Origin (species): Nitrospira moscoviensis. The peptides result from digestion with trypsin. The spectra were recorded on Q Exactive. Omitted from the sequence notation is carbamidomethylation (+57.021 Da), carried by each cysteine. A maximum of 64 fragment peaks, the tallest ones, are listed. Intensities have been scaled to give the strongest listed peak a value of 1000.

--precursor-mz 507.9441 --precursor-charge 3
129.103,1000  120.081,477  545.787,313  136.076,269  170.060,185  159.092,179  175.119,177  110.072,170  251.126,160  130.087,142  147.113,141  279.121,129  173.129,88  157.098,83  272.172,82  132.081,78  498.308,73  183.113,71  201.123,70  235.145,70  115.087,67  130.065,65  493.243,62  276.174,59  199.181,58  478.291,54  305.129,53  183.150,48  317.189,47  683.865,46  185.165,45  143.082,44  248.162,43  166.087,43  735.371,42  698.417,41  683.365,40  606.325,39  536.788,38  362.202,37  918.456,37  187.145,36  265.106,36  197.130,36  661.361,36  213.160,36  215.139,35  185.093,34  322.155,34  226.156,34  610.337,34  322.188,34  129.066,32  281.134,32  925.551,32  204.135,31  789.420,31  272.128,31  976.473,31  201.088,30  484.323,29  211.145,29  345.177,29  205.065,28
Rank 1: GVFKPSELADRFR
Confidence: strong
Close rivals: none in contention
Molecular formula: C69H108N20O19 | Explained intensity: 41% | Source protein: Methylthioribose-1-phosphate isomerase (mtnA, A0A0K2GCA0) | Position in protein: 330-342 | Organism: Nitrospira moscoviensis | Observed mass: 1520.810 Da | Stretches of unproven order: G1-V2, F3-K4, P5-D10
Labelled peaks:
175.119  y_1
322.188  y_2
478.291  y_3
545.787  y_9++
683.365  y_11++
157.098  b_2
129.103  a_2
276.174  a_3
185.093  internal PS
226.156  internal KP
120.081  F immonium
683.865  y_11++ isotope